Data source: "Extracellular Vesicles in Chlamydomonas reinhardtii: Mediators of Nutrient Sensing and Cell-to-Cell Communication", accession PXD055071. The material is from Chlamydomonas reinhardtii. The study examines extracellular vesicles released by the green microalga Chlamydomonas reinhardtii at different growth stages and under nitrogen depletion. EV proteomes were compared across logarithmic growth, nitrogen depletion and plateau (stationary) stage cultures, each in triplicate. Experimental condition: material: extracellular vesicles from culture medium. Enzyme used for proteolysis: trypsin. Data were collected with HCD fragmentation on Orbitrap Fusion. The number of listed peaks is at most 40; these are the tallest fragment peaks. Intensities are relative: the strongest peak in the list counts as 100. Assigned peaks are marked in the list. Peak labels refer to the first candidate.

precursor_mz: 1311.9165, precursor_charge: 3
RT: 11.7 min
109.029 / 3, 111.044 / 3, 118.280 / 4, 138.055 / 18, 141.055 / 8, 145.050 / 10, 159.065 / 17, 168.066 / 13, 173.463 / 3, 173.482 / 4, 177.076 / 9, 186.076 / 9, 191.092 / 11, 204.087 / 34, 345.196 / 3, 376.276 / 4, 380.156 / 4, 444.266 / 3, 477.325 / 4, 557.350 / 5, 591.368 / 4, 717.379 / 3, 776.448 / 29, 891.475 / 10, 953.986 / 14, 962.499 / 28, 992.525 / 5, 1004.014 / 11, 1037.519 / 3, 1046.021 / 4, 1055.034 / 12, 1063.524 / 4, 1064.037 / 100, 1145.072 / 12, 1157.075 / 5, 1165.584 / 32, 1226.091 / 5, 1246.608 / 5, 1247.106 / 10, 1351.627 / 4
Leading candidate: no reliable match